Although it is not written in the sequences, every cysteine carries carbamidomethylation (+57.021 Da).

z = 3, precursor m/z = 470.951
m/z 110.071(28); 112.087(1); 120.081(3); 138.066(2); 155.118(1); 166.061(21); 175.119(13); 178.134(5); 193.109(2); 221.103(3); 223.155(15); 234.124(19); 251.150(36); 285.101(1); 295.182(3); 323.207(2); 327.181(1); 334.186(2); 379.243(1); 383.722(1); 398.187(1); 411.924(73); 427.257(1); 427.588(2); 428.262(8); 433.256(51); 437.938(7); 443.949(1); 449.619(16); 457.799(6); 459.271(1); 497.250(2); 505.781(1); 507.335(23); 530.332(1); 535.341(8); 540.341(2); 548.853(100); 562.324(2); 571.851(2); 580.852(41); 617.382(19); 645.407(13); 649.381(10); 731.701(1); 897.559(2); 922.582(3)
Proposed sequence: LHM[+15.9949]VLRPFLLR (0.99)
Molecular formula: C66H111N19O13S
Monoisotopic mass: 1409.8329 Da
Share of listed intensity explained: 70%
Bonds covered: 8 of 10
Source protein: SWI/SNF-related matrix-associated actin-dependent regulator of chromatin subfamily A member 5 (Smarca5, Q91ZW3)
Position in protein: 383-393
Taxon: Mus musculus
Observed mass: 1409.831 Da
Order not shown by the fragments: L5-R6, P7-F8
Ions assigned: 175.119 is y1, 645.407 is y5, 323.207 is y5^2, 457.799 is y7^2, 507.335 is y8^2, 580.852 is y9^2, 649.381 is y10^2, 433.256 is y10^3, 251.150 is b2, 398.187 is b3, 497.250 is b4, 383.722 is b6^2, 505.781 is b8^2, 562.324 is b9^2, 897.559 is y7-NH3, 548.853 is y9-CH4SO^2, 617.382 is y10-CH4SO^2, 334.186 is b3-CH4SO, 223.155 is a2, 449.619 is precursor-CH4SO^3, 110.071 is imm(H), 112.087 is imm(R-NH3), 120.081 is imm(F)

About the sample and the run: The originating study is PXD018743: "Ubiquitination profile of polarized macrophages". Sampled organism(s): Mus musculus. Sample details: material: macrophages; treatment: vehicle (PBS); extract: K-ε-GG ubiquitin remnant peptide enrichment. The digest was prepared with trypsin. The instrument in this experiment was Q Exactive; ions were fragmented by HCD.